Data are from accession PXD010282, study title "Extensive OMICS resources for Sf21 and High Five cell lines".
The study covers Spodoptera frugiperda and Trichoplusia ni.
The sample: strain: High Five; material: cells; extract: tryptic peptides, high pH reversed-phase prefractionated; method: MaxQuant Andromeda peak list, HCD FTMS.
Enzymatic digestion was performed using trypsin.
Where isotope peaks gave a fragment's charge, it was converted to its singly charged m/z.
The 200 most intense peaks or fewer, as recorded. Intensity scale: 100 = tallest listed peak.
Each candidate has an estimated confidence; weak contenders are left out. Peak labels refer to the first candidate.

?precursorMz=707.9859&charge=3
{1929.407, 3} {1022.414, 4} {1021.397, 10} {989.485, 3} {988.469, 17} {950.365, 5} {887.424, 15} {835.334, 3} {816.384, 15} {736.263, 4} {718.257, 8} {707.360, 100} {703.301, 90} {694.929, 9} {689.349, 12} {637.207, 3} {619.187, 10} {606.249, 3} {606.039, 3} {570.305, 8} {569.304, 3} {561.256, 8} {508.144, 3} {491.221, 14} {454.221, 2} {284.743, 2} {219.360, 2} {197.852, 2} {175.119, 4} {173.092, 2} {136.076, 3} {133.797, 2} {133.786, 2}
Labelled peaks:
- 173.092: a2
- 175.119: y1
- 491.221: y4
- 606.249: y5
- 619.187: b5-H2O
- 703.301: y6
- 718.257: b6-H2O
- 736.263: b6
- 816.384: y7
- 835.334: b7
- 887.424: y8
- 950.365: b8
- 988.469: y9
- 1021.397: b9
Hits:
1. EAC[Carbamidomethyl]M[Oxidation]EVVDAITALPDSNDR (prob. 99%)
Mods: carbamidomethylation on C3 and oxidation on M4 | Elemental formula: C85H140N24O35S2 | Precursor error: +0.2 ppm | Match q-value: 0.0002 | Protein: Ran GTPase-activating protein 1 isoform X1 (LOC113491648, A0A7E5V8A8) | Location: 299-317 | Observed mass: 2120.936 Da